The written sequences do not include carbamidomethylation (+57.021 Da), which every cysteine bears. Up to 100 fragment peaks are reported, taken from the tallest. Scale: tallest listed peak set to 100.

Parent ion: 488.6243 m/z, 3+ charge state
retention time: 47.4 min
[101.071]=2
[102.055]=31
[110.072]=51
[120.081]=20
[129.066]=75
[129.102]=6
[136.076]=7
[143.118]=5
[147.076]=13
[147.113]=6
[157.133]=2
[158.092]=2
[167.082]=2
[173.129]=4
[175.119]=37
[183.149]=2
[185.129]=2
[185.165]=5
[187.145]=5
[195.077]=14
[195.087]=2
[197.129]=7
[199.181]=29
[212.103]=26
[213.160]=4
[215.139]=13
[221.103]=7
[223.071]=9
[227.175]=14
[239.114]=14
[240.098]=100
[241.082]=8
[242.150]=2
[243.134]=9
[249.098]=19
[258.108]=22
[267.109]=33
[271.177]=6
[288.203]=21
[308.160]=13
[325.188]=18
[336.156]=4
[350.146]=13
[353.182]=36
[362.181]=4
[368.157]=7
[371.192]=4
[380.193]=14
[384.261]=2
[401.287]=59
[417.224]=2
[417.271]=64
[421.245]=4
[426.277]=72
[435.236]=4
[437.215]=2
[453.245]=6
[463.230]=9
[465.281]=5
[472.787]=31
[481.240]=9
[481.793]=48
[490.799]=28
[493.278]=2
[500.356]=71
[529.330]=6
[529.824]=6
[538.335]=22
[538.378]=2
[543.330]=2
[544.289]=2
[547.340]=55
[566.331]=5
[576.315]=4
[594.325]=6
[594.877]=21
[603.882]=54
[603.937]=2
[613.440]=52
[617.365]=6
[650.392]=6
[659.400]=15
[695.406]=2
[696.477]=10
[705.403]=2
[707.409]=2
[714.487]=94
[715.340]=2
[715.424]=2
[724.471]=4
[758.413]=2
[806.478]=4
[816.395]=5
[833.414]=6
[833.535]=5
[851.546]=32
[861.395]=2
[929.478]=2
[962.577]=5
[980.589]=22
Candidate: EQLLEHTLVLIR (firm)
Elemental formula: C66H114N18O19
Precursor mass error: +0.2 ppm
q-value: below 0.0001
Residues the ladder does not order: E1-Q2
What each peak is: 175.119 [y(1)], 288.203 [y(2)], 401.287 [y(3)], 500.356 [y(4)], 613.440 [y(5)], 714.487 [y(6)], 851.546 [y(7)], 426.277 [y(7)^2], 980.589 [y(8)], 490.799 [y(8)^2], 547.340 [y(9)^2], 603.882 [y(10)^2], 258.108 [b(2)], 371.192 [b(3)], 158.092 [y(1)-17], 271.177 [y(2)-17], 384.261 [y(3)-17], 696.477 [y(6)-18], 833.535 [y(7)-18], 417.271 [y(7)-18^2], 962.577 [y(8)-18], 481.793 [y(8)-18^2], 538.335 [y(9)-18^2], 594.877 [y(10)-18^2], 659.400 [y(11)-17^2], 240.098 [b(2)-18], 241.082 [b(2)-17], 353.182 [b(3)-18], 833.414 [b(7)-18], 102.055 [a(1)], 185.165 [LV-28 internal], 187.145 [TL-28 internal], 197.129 [TL-18 internal], 199.181 [LL-28 internal], 213.160 [LV internal], 215.139 [TL internal], 221.103 [HT-18 internal], 227.175 [LL internal], 239.114 [HT internal], 242.150 [QL internal], 243.134 [LE internal], 249.098 [EH-18 internal], 267.109 [EH internal], 350.146 [EHT-18 internal], 362.181 [LEH-18 internal], 368.157 [EHT internal], 380.193 [LEH internal], 481.240 [LEHT internal], 493.278 [LLEH internal], 101.071 [imm Q], 110.072 [imm H]

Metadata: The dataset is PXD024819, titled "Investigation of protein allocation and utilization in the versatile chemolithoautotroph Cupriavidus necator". The biological material was derived from Cupriavidus necator H16. The study asks how the chemolithoautotroph Cupriavidus necator H16 allocates its proteome across growth conditions. Cells were grown in chemostats limited by fructose, formate, succinate or ammonium, with the dilution (growth) rate raised stepwise from 0.05 to 0.25 per hour. Steady-state proteomes were quantified label-free and used to constrain a resource balance analysis model. Sample conditions: strain: H16 (DSM 428); genome: GCA_000009285.2; material: whole cells; setting: chemostat steady state; medium: minimal medium, ammonium limitation (fructose carbon source); dilution rate: 0.25 per hour. The digestion used trypsin. Acquisition details: instrument Q Exactive HF, fragmentation HCD.